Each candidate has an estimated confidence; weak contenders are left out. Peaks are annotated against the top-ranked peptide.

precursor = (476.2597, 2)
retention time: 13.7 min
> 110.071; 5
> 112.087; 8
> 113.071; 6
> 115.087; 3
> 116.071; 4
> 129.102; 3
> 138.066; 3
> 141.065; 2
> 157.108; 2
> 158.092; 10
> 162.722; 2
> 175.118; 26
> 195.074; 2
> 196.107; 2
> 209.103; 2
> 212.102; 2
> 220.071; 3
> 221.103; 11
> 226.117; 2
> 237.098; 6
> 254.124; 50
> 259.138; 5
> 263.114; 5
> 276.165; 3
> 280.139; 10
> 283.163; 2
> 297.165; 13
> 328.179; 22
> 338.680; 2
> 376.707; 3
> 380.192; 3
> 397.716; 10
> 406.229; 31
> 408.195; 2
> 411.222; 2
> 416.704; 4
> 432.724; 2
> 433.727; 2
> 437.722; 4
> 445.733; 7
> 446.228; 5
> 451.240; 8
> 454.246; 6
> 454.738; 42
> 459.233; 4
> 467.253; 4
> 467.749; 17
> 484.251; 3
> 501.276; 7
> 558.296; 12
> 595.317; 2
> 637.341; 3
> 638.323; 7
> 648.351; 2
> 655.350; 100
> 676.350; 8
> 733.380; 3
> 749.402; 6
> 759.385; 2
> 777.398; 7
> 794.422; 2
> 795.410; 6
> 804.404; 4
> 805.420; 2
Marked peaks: 175.12 [y1], 276.17 [y2], 501.28 [y4], 558.30 [y5], 655.35 [y6], 328.18 [y6^2], 406.23 [y7^2], 141.07 [b1], 297.17 [b2], 451.24 [b4], 676.35 [b6], 338.68 [b6^2], 777.40 [b7], 157.11 [y1-18], 158.09 [y1-17], 259.14 [y2-17], 484.25 [y4-17], 637.34 [y6-18], 638.32 [y6-17], 794.42 [y7-17], 397.72 [y7-17^2], 280.14 [b2-17], 759.39 [b7-18], 113.07 [a1], 648.35 [a6], 749.40 [a7], 467.25 [precursor-18^2], 467.75 [precursor-17^2], 226.12 [internal PQ], 380.19 [internal PGPQ], 112.09 [immonium R-17]
Possible peptides: {"(+26.02)-NRPGPQTR": 0.85}
Theoretical neutral mass: 950.5046 Da
Precursor error: +0.2 ppm
Matched intensity: 62%
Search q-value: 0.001
Protein match: Protein arginine N-methyltransferase 5 (PRMT5, O14744)
Protein positions: 61-68
Organism: Homo sapiens
Order not shown by the fragments: P5-Q6

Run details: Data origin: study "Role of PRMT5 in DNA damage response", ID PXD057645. The sample under study is from Homo sapiens. Proteins were digested with trypsin. Data were collected with HCD fragmentation on Orbitrap Exploris 240.